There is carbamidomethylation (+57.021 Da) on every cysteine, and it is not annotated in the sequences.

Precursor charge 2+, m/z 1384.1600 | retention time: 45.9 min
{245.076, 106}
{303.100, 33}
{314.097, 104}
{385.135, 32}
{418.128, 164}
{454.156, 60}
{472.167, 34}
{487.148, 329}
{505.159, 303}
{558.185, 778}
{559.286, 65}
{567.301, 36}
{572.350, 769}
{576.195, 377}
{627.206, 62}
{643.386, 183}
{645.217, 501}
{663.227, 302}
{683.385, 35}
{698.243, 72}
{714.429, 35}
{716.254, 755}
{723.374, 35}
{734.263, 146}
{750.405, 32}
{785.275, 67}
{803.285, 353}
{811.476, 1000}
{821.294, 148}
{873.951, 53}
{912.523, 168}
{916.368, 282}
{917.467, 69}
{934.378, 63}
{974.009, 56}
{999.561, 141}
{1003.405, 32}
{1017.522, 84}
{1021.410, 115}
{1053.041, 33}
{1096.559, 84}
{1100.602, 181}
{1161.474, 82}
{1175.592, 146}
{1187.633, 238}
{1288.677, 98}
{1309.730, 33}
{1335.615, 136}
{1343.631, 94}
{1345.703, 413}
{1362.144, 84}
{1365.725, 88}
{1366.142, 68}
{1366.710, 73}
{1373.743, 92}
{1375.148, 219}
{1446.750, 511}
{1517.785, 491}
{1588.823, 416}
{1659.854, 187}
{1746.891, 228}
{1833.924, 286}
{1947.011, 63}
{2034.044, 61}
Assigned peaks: 572.350 (y5), 643.386 (y6), 714.429 (y7), 811.476 (y8), 912.523 (y9), 999.561 (y10), 1100.602 (y11), 1187.633 (y12), 1288.677 (y13), 1345.703 (y14), 1446.750 (y15), 1517.785 (y16), 1588.823 (y17), 1659.854 (y18), 1746.891 (y19), 873.951 (y19²⁺), 1833.924 (y20), 917.467 (y20²⁺), 1947.011 (y21), 974.009 (y21²⁺), 2034.044 (y22), 1017.522 (y22²⁺), 1053.041 (y23²⁺), 1096.559 (y24²⁺), 1175.592 (y26²⁺), 303.100 (b2), 418.128 (b3), 505.159 (b4), 576.195 (b5), 663.227 (b6), 734.263 (b7), 821.294 (b8), 934.378 (b9), 1021.410 (b10), 487.148 (b4-H2O), 558.185 (b5-H2O), 645.217 (b6-H2O), 716.254 (b7-H2O), 803.285 (b8-H2O), 916.368 (b9-H2O), 1003.405 (b10-H2O), 1161.474 (b12-H2O), 1375.148 (prec-H2O²⁺), 245.076 (internal-ED)
Candidate sequences:
* (+42.01)-MEDSASASLSSAAATGTSTSTPAAPTARK | 0.99
Mods: acetylation on the N-terminus
Theoretical neutral mass: 2766.2978 Da
Mass error: +2.8 ppm
Intensity explained: 89%
From protein: Ribosomal L1 domain-containing protein 1 (RSL1D1, O76021)
Position in protein: 1-29
Taxon: Homo sapiens
Neutral mass: 2766.305 Da
Stretches of unproven order: M1-E2, P25-K29

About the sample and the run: Origin (species): Homo sapiens. Sample details: strain: HEK293; material: cells; extract: total proteome; method: SILAC labelling; fraction: 02. Proteins were digested with trypsin. These are HCD spectra.